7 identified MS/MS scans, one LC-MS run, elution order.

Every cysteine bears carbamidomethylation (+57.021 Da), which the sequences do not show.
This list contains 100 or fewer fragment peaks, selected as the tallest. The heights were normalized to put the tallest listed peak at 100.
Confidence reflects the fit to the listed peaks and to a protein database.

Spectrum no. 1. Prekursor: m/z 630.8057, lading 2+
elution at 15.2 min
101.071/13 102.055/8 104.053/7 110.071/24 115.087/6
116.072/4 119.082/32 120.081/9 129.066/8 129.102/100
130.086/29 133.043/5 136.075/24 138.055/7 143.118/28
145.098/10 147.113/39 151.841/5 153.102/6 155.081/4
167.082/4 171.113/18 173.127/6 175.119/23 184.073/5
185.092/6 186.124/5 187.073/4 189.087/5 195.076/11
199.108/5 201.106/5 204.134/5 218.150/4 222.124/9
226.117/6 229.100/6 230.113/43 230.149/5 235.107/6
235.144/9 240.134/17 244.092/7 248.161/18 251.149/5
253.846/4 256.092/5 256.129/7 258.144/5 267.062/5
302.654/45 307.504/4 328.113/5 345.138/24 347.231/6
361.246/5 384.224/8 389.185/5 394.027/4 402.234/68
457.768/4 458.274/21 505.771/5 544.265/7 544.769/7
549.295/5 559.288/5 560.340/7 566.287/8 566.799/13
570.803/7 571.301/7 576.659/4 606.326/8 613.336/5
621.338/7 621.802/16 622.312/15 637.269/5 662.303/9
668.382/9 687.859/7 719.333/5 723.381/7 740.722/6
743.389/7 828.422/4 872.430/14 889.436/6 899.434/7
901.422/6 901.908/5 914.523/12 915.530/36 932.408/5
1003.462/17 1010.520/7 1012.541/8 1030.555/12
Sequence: EKMEHMQSLK
ID confidence: near certain
Taxon: Echinococcus multilocularis
Measured neutral mass: 1259.597 Da
Residues the ladder does not order: M6-Q7, S8-L9
Marked peaks:
Q immonium: 101.071
a1: 102.055
M immonium: 104.053
H immonium: 110.071
y1-H2O: 129.102
y1-NH3: 130.086
y1: 147.113
a2: 230.149
b2-H2O: 240.134
b2: 258.144
y3: 347.231
b3: 389.185
y9^2+: 566.287
y5: 606.326
precursor-H2O^2+: 621.802
b5-H2O: 637.269
y6: 743.389
y7: 872.430
y8: 1003.462

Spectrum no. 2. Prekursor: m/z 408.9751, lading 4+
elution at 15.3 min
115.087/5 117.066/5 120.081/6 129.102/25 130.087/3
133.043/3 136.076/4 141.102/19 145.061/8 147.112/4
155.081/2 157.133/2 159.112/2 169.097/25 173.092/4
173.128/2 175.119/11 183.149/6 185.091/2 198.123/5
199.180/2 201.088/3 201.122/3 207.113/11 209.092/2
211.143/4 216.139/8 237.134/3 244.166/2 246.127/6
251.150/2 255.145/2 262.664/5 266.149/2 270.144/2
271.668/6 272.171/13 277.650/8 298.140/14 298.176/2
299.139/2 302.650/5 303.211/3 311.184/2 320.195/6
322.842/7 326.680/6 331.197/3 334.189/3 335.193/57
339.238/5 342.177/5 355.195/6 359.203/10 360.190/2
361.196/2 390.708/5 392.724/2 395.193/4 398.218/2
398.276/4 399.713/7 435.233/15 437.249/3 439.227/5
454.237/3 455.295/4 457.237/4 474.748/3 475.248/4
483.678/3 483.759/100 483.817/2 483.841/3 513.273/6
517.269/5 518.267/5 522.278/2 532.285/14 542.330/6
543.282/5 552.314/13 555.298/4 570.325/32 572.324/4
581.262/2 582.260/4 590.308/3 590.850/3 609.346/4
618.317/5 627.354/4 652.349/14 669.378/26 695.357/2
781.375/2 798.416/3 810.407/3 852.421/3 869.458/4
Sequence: SGSKPLPPAEPGSRPR
ID confidence: near certain
Taxon: Echinococcus multilocularis
Measured neutral mass: 1631.871 Da
Residues the ladder does not order: S1-G2, S3-K4, G12-R14
Marked peaks:
a2: 117.066
int PA-CO: 141.102
b2: 145.061
int PG: 155.081
int PA: 169.097
int AE-CO: 173.092
y1: 175.119
int PL-CO: 183.149
int AE: 201.088
int PL: 211.143
y2-NH3: 255.145
int PPA: 266.149
y2: 272.171
int PAE: 298.140
y9^3+: 322.842
y6-NH3^2+: 326.680
b7^2+: 334.189
y6^2+: 335.193
int KPL: 339.238
b4-H2O: 342.177
y10^3+: 355.195
b4: 360.190
y7-H2O^2+: 390.708
int PPAE: 395.193
y7^2+: 399.713
y8^2+: 435.233
b5-H2O: 439.227
b5: 457.237
y9-NH3^2+: 475.248
y9^2+: 483.759
b11-H2O^2+: 522.278
y10^2+: 532.285
a6: 542.330
b6-H2O: 552.314
y5-NH3: 555.298
b6: 570.325
y5: 572.324
y6-NH3: 652.349
y6: 669.378
y7: 798.416
y8: 869.458

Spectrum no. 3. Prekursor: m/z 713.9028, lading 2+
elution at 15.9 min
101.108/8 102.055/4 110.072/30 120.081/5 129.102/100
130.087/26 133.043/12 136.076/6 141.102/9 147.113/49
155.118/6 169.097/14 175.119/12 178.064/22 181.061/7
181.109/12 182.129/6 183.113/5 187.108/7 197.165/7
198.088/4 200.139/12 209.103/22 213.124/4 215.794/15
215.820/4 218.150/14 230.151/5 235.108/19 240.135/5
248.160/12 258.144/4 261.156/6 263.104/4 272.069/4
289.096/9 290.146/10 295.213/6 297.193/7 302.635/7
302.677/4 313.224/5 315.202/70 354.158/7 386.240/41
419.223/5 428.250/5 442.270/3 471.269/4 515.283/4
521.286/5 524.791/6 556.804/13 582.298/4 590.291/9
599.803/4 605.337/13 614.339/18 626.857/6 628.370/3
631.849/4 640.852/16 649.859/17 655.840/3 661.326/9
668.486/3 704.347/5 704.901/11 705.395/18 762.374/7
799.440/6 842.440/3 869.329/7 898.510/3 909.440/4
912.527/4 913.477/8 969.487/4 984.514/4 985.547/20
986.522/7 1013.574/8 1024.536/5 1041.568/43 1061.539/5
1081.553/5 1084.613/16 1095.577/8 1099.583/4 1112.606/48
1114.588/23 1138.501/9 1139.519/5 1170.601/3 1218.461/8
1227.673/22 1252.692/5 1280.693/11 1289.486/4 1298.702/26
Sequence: KALESNRLEAPAK
ID confidence: near certain
Taxon: Echinococcus multilocularis
Measured neutral mass: 1425.791 Da
Residues the ladder does not order: N6-R7
Marked peaks:
a1: 101.108
E immonium: 102.055
y1-H2O: 129.102
y1-NH3: 130.087
int AP-CO: 141.102
y1: 147.113
int AP: 169.097
b2-H2O: 182.129
b2-NH3: 183.113
b2: 200.139
y2: 218.150
int APA: 240.135
b3-H2O: 295.213
y3-H2O: 297.193
b3: 313.224
y3: 315.202
y4: 386.240
b4: 442.270
int SNRL: 471.269
y5: 515.283
b9^2+: 521.286
b10^2+: 556.804
b11^2+: 605.337
y11^2+: 614.339
y6: 628.370
b12-H2O^2+: 631.849
b12^2+: 640.852
y12^2+: 649.859
precursor-H2O^2+: 704.901
precursor-NH3^2+: 705.395
b7: 799.440
y8: 898.510
b8: 912.527
y9: 985.547
a9: 1013.574
b9-NH3: 1024.536
b9: 1041.568
a10: 1084.613
b10-NH3: 1095.577
b10: 1112.606
y10: 1114.588
y11: 1227.673
b12: 1280.693
y12: 1298.702

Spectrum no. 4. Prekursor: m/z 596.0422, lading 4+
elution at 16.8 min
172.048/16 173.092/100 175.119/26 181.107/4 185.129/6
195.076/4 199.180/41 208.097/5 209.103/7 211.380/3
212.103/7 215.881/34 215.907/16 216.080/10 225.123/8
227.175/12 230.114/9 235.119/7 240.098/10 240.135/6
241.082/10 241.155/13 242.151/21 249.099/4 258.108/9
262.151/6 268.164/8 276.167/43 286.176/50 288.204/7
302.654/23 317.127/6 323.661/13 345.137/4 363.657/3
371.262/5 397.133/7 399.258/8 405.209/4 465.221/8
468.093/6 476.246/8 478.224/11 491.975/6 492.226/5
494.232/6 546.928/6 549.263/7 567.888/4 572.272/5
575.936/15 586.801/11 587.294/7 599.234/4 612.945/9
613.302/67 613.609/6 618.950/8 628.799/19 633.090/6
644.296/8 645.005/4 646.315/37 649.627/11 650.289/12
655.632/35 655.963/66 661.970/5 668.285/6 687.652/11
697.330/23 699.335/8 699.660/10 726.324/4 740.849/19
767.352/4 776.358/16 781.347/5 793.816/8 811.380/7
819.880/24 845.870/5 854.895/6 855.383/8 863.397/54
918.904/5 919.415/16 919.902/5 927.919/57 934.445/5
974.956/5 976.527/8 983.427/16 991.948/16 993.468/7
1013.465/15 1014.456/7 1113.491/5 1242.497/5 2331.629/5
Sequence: TALLQESSASHSRPSTDHAETR
ID confidence: near certain
Taxon: Echinococcus multilocularis
Measured neutral mass: 2380.140 Da
Residues the ladder does not order: T1-A2, S12-R13, P14-D17
Marked peaks:
b2: 173.092
y1: 175.119
int HA-CO: 181.107
int AL: 185.129
int LL-CO: 199.180
int HA: 209.103
int LL: 227.175
y4-NH3^2+: 230.114
int QE-H2O: 240.098
int LQ: 242.151
int QE: 258.108
b3-H2O: 268.164
y2: 276.167
b3: 286.176
int QES: 345.137
a4: 371.262
b4: 399.258
y3: 405.209
y12^3+: 465.221
y4: 476.246
y13^3+: 494.232
y15^3+: 546.928
y16^3+: 575.936
y5: 613.302
y17^3+: 618.950
y11^2+: 628.799
y12^2+: 697.330
y19^3+: 699.335
y13^2+: 740.849
y14-H2O^2+: 767.352
y14^2+: 776.358
y15^2+: 819.880
y16-NH3^2+: 854.895
y16^2+: 863.397
y17-H2O^2+: 918.904
y17-NH3^2+: 919.415
y17^2+: 927.919
y18-NH3^2+: 983.427
y18^2+: 991.948
y9: 1013.465

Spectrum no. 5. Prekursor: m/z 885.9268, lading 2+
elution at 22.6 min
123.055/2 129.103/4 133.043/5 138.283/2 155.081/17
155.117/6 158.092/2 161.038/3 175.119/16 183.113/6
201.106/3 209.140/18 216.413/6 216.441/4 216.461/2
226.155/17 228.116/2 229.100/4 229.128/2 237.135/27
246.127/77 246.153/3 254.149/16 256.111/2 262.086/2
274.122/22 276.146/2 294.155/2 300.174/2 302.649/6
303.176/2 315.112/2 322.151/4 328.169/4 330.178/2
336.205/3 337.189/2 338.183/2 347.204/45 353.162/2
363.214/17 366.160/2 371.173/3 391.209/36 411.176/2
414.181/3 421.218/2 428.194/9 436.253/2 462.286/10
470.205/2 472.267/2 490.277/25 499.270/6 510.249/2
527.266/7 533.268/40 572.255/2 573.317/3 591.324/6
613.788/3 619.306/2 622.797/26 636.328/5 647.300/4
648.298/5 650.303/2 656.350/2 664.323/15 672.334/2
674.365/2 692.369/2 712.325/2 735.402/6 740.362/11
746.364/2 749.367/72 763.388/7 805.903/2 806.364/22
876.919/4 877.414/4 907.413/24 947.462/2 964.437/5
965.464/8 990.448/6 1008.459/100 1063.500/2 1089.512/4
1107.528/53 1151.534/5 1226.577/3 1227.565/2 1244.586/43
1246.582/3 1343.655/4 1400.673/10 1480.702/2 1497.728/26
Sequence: CLPGVHVTTGTDADTAR
ID confidence: near certain
Taxon: Echinococcus multilocularis
Measured neutral mass: 1769.839 Da
Residues the ladder does not order: G10-T11, A13-D14
Marked peaks:
a1: 133.043
int PG: 155.081
y1-NH3: 158.092
y1: 175.119
int VH-CO: 209.140
y2-NH3: 229.128
int VH: 237.135
a2: 246.127
y2: 246.153
int PGV: 254.149
b2-H2O: 256.111
b2: 274.122
int GVH: 294.155
y3-NH3: 330.178
int VHV: 336.205
int HVT: 338.183
y3: 347.204
b3-H2O: 353.162
b3: 371.173
int PGVH: 391.209
b4: 428.194
int PGVHV: 490.277
a5: 499.270
b5: 527.266
y5: 533.268
int PGVHVT: 591.324
y12-H2O^2+: 613.788
y12^2+: 622.797
a6: 636.328
y6: 648.298
b6: 664.323
y13^2+: 672.334
a7: 735.402
y15-H2O^2+: 740.362
y15^2+: 749.367
b7: 763.388
y16^2+: 805.903
y8: 806.364
precursor-H2O^2+: 876.919
precursor-NH3^2+: 877.414
y9: 907.413
y10-H2O: 990.448
y10: 1008.459
y11-H2O: 1089.512
y11: 1107.528
y12-H2O: 1226.577
y12-NH3: 1227.565
y12: 1244.586
y13: 1343.655
y14: 1400.673
y15-NH3: 1480.702
y15: 1497.728

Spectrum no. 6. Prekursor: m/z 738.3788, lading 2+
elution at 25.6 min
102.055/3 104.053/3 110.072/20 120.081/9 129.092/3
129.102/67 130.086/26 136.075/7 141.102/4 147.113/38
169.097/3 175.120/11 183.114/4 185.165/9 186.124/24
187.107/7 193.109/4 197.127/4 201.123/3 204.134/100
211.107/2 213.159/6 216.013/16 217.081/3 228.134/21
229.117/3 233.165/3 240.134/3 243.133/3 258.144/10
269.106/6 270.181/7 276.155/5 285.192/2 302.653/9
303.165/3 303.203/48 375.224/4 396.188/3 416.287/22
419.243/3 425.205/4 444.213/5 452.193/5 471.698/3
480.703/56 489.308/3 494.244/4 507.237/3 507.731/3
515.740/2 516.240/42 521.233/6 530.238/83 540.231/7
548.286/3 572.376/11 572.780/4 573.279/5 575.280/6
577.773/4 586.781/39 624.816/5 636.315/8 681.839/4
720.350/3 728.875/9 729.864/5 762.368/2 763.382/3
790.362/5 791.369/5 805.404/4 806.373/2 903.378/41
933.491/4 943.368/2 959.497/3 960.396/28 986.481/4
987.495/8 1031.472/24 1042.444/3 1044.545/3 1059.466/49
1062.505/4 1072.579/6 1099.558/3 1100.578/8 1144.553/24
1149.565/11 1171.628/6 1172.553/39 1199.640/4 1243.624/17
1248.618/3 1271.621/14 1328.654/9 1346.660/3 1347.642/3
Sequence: HMRDFTDGVLVGK via the M+1 peak
ID confidence: very likely
Measured neutral mass: 1474.743 Da (M+1 peak)
Residues the ladder does not order: H1-M2, F5-D7
Marked peaks:
M immonium: 104.053
H immonium: 110.072
F immonium: 120.081
y1-H2O: 129.102
y1-NH3: 130.086
y1: 147.113
int VL-CO: 185.165
y2-H2O: 186.124
y2-NH3: 187.107
y2: 204.134
int VL: 213.159
int TD: 217.081
b2: 269.106
int GVL: 270.181
y3-H2O: 285.192
y3: 303.203
y4: 416.287
b3: 425.205
b7^2+: 452.193
b8-H2O^2+: 471.698
b8^2+: 480.703
b9-H2O^2+: 521.233
b9^2+: 530.238
b4: 540.231
y6: 572.376
b10-H2O^2+: 577.773
b10^2+: 586.781
b11^2+: 636.315
precursor-H2O^2+: 728.875
b7: 903.378
b8-NH3: 943.368
b8: 960.396
a9: 1031.472
b9-NH3: 1042.444
b9: 1059.466
a10: 1144.553
b10: 1172.553
a11: 1243.624
b11: 1271.621

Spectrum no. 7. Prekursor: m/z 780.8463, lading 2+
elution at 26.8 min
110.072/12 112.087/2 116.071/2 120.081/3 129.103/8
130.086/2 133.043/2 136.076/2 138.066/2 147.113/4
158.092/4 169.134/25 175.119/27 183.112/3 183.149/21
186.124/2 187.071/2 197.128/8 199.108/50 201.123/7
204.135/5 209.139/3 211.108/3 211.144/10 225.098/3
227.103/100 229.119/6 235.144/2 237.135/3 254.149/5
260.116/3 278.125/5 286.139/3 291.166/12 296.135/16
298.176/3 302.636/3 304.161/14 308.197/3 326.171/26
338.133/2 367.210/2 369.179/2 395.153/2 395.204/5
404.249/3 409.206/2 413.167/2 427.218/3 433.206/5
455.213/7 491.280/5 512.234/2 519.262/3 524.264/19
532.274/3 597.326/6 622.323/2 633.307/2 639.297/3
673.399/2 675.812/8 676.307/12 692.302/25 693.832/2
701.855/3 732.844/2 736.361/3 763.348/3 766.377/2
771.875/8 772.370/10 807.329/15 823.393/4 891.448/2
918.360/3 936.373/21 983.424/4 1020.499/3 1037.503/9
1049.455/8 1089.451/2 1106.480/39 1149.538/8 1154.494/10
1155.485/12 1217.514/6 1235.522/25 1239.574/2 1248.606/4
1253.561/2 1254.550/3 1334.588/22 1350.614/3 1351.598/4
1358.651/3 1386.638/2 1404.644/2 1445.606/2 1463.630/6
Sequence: PEVEGLEDCVEER
ID confidence: near certain
Taxon: Echinococcus multilocularis
Measured neutral mass: 1559.678 Da
Residues the ladder does not order: none
Marked peaks:
R-NH3 immonium: 112.087
C(cam) immonium: 133.043
y1-NH3: 158.092
y1: 175.119
int EG: 187.071
a2: 199.108
int EV-CO: 201.123
int EV-H2O: 211.108
b2: 227.103
int EV: 229.119
int VEG: 286.139
a3: 298.176
y2: 304.161
b3: 326.171
a4: 427.218
y3: 433.206
b4: 455.213
b5: 512.234
y4: 532.274
y5: 692.302
y6: 807.329
y7-H2O: 918.360
y7: 936.373
y8: 1049.455
y9-NH3: 1089.451
y9: 1106.480
y10-H2O: 1217.514
y10: 1235.522
y11: 1334.588
y12: 1463.630
Likely interfering peptide: ASHVEELRDAMFR (2+, m/z 780.88): b3 296.135, b4 395.204, y4 524.264, b7 766.377, b9 1037.503, b11 1239.574, b12 1386.638

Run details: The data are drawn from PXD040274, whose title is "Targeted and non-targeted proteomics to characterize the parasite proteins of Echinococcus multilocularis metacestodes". The origin of the sample is Echinococcus multilocularis. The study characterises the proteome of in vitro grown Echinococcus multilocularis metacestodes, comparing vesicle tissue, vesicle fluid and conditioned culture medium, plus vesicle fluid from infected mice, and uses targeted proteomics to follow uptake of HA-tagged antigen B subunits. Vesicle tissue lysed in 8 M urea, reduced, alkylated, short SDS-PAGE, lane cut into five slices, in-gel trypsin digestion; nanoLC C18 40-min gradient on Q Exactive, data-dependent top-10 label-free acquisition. Sample details: material: metacestode vesicle tissue; method: nanoLC C18, Q Exactive, data-dependent label-free. Digestion was done with trypsin. The spectra were recorded with HCD fragmentation.